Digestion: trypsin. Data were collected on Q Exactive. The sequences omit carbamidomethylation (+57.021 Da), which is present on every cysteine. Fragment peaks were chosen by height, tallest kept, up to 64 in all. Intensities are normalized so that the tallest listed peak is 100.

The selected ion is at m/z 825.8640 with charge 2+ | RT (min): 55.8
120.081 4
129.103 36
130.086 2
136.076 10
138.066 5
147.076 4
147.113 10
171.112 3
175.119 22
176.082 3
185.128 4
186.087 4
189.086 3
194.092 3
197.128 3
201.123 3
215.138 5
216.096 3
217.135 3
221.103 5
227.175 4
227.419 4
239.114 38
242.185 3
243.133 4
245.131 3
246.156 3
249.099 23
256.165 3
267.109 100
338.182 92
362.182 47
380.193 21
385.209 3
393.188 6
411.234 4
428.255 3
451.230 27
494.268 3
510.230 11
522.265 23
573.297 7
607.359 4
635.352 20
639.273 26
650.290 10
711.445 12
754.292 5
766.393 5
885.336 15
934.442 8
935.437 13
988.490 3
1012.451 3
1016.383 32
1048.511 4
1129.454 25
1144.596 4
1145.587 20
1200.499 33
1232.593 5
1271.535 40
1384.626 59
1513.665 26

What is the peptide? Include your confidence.
HELAALMMDEGDYR - secure

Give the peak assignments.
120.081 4 none
129.103 36 none
130.086 2 none
136.076 10 immonium Y
138.066 5 none
147.076 4 none
147.113 10 none
171.112 3 none
175.119 22 y1
176.082 3 none
185.128 4 int(LA)
186.087 4 none
189.086 3 none
194.092 3 none
197.128 3 none
201.123 3 none
215.138 5 int(EL-CO)
216.096 3 none
217.135 3 int(LM-CO)
221.103 5 none
227.175 4 none
227.419 4 none
239.114 38 a2
242.185 3 none
243.133 4 int(EL)
245.131 3 int(LM)
246.156 3 none
249.099 23 b2-H2O
256.165 3 int(LAA)
267.109 100 b2
338.182 92 y2
362.182 47 b3-H2O
380.193 21 b3
385.209 3 int(ELAA)
393.188 6 none
411.234 4 none
428.255 3 none
451.230 27 b4
494.268 3 a5
510.230 11 y4
522.265 23 b5
573.297 7 none
607.359 4 a6
635.352 20 b6
639.273 26 y5
650.290 10 none
711.445 12 none
754.292 5 y6
766.393 5 b7
885.336 15 y7
934.442 8 none
935.437 13 none
988.490 3 none
1012.451 3 b9
1016.383 32 y8
1048.511 4 none
1129.454 25 y9
1144.596 4 none
1145.587 20 none
1200.499 33 y10
1232.593 5 none
1271.535 40 y11
1384.626 59 y12
1513.665 26 y13

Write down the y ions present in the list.
y1, y2, y4, y5, y6, y7, y8, y9, y10, y11, y12 and y13.

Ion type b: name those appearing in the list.
b2, b3, b4, b5, b6, b7 and b9.

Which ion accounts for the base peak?
m/z 267.109 is identified as b2, representing the first 2 residues (HE), charge 1+.